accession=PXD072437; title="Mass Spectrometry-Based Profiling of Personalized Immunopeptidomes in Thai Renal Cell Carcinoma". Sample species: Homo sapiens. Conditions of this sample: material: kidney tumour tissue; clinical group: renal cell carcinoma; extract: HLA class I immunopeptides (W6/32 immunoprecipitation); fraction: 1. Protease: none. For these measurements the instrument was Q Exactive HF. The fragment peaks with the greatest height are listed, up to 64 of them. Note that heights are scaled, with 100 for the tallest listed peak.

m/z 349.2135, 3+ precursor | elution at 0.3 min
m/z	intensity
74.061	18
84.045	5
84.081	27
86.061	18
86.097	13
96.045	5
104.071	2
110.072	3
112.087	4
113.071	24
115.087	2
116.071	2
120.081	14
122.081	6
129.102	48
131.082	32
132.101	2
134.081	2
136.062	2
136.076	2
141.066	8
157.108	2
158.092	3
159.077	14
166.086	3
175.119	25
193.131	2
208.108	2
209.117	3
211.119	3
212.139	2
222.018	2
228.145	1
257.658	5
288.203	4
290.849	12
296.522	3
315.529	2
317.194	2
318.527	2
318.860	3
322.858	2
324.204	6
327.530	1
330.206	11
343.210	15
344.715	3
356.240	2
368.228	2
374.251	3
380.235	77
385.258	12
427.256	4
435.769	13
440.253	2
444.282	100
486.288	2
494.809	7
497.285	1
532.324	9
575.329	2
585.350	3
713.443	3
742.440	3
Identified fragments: {"y1 +R": 175.119, "y2 +L": 288.203, "y3 +P": 385.258, "y3++": 193.131, "y4 +F": 532.324, "y5++ +R": 344.715, "y6++ +A": 380.235, "y7++ +K": 444.282, "y7+++": 296.522, "y8++ +T": 494.809, "y8+++": 330.206, "b2 +GT": 159.077, "b5++ +KAR": 257.658, "y1-H2O": 157.108, "y1-NH3": 158.092, "y3-NH3": 368.228, "y6-NH3": 742.440, "y7-NH3++": 435.769, "y8-NH3++": 486.288, "b2-H2O": 141.066, "b5-NH3": 497.285, "b8-H2O++": 427.256, "a2": 131.082, "parent-H2O+++": 343.210, "int AR": 228.145, "int KAR": 356.240, "imm(T)": 74.061, "imm(K-NH3)": 84.081, "imm(L/I)": 86.097, "imm(R-NH3)": 112.087, "imm(F)": 120.081}
Shortlist:
1. GTKARFPLR (99%)
Mods: none
Chemical formula: C47H80N16O11
Theoretical neutral mass: 1044.6192 Da
Mass error: -0.6 ppm
Protein: Protein-glutamine gamma-glutamyltransferase 2 (TGM2, P21980)
Protein's organism: Homo sapiens